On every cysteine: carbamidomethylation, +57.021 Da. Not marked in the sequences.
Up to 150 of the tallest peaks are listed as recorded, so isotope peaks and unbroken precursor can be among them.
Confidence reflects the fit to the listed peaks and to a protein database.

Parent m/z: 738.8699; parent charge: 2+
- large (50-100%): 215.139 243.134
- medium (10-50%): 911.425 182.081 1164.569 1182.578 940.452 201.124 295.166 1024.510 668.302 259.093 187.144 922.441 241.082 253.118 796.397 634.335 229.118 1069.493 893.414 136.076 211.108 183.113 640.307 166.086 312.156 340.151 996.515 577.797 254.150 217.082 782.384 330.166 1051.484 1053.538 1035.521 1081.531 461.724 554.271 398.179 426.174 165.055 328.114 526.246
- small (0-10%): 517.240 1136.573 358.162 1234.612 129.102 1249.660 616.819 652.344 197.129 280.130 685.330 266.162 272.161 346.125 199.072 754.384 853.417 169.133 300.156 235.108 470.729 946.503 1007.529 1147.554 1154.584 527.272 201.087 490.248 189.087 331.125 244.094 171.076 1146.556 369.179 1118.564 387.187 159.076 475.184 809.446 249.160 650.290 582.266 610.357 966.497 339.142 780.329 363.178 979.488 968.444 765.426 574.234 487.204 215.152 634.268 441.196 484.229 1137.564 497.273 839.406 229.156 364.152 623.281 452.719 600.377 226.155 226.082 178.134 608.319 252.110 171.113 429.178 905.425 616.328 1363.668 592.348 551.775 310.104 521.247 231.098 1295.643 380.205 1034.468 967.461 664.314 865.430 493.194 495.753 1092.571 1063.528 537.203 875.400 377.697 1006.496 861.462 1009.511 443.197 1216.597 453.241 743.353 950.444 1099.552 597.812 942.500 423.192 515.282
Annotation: 215.139 is a2, 243.134 is b2, 911.425 is b8, 182.081 is y1, 1164.569 is b11-H2O, 1182.578 is b11, 201.124 is int DI-CO, 295.166 is y2, 1024.510 is b9, 668.302 is b6, 796.397 is b7, 229.118 is int DI, 893.414 is b8-H2O, 136.076 is Imm-Y, 640.307 is a6, 312.156 is b3-H2O, 996.515 is a9, 254.150 is int IGT-H2O, 217.082 is int ES, 330.166 is b3, 1053.538 is a10, 1081.531 is b10, 426.174 is int SSNH, 1234.612 is y11, 266.162 is int HK, 272.161 is int IGT, 199.072 is int ES-H2O, 946.503 is y8, 1154.584 is a11, 189.087 is int ES-CO, 387.187 is int DIGT, 159.076 is int GT, 809.446 is y7, 650.290 is b6-H2O, 339.142 is int SNH, 252.110 is int NH, 171.113 is int IG, 380.205 is int NHK, 1063.528 is b10-H2O, 1006.496 is b9-H2O, 1216.597 is y11-H2O, 453.241 is y4
Sequences that fit: {"LESSNHKDIGTLY": "firm"}
Mods: none
Elemental formula: C64H101N17O23
Calculated monoisotopic mass: 1475.7256 Da
Precursor mass error: -0.3 ppm
Bonds covered: 10 of 12
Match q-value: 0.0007
Precursor neutral mass: 1475.725 Da
Stretches of unproven order: L1-E2, S4-N5

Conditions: Species sampled: Caenorhabditis elegans. Recorded for this sample: strain: syp-4::ha(ie29); gfp::cosa-1(meIs8); genotype: HA-tagged SYP-4, GFP-tagged COSA-1; material: meiotic nuclei from germline; time: young adult (48 hours after L1); medium: peptone-enriched nematode growth medium with E. coli OP50; treatment: bait: anti-HA antibody (SYP-4::HA); extract: anti-HA immunoprecipitation, in-gel digestion. Enzyme: chymotrypsin.